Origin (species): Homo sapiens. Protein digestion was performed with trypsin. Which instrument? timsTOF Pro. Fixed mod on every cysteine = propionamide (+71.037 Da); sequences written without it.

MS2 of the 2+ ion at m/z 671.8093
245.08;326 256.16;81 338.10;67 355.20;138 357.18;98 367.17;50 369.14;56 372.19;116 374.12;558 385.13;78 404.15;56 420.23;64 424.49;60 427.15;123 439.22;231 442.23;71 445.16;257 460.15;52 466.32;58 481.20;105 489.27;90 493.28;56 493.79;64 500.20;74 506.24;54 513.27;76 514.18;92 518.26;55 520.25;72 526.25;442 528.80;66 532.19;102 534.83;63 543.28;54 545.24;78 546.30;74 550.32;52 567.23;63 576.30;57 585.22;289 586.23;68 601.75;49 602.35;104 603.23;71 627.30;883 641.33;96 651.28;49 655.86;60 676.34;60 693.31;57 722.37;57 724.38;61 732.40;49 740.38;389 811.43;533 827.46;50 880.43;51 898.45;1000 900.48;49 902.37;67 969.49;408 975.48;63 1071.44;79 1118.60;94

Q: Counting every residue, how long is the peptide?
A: 12 residues.

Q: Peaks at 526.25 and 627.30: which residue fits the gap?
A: The peaks are 101.05 apart, matching threonine (T) with residue mass 101.05.

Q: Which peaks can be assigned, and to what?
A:
b2: 245.08
b3: 374.12
b4-H2O: 427.15
y3: 439.22
b4: 445.16
int(TSYE): 481.20
b5-H2O: 514.18
y4: 526.25
b5: 532.19
b6-H2O: 585.22
b6: 603.23
y5: 627.30
y6-H2O: 722.37
y6: 740.38
y7: 811.43
y8-H2O: 880.43
y8: 898.45
y9: 969.49

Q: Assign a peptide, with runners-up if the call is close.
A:
- [+42.0106]-SDEASAITSYEK	very strong

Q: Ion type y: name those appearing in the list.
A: y3, y4, y5, y6, y7, y8 and y9.